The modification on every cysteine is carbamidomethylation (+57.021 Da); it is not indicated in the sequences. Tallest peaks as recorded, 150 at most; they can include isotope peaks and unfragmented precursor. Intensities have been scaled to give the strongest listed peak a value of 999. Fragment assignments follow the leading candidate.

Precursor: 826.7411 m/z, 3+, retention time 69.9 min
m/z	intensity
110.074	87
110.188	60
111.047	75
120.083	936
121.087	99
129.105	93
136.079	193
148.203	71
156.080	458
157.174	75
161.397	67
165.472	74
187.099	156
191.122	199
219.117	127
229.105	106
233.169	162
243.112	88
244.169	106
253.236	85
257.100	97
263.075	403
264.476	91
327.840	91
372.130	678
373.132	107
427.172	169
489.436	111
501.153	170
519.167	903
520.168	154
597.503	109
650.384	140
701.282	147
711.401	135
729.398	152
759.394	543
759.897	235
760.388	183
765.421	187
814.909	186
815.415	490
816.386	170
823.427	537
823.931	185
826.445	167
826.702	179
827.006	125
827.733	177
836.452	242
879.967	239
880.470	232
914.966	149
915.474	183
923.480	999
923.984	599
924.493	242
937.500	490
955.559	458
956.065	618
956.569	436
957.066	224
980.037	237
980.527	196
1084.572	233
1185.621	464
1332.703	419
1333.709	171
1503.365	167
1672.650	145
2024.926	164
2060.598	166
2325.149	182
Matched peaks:
y1	156.08
y5	650.38
y7	836.45
y8	937.50
y9	1084.57
y10	1185.62
y11	1332.70
y13^2+	759.39
y14^2+	823.43
y15^2+	879.97
y16^2+	923.48
y14-NH3^2+	814.91
y16-NH3^2+	914.97
H immonium	110.07
F immonium	120.08
F immonium iso1	121.09
y13^2+ iso1	759.90
y14^2+ iso1	823.93
y15^2+ iso1	880.47
y16-NH3^2+ iso1	915.47
y16^2+ iso1	923.98
y16^2+ iso2	924.49
y11 iso1	1333.71
ID: CLDMLSLQGQFTFTADRPQLH
Confidence in the match: 90%
PTMs: only the fixed ones
Molecular formula: C108H168N30O33S2
Theoretical neutral mass: 2477.1832 Da
Backbone bonds with an ion: 11 of 20
From protein: Corticotropin-releasing factor-binding protein (CRHBP, P24387)
Position in protein: 60-80
Taxon: Homo sapiens
Observed mass: 2477.201 Da
Stretches of unproven order: C1-L5, G9-Q10, A15-D16, R17-L20

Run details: The specimen is from Homo sapiens. For these spectra the fragmentation method was HCD.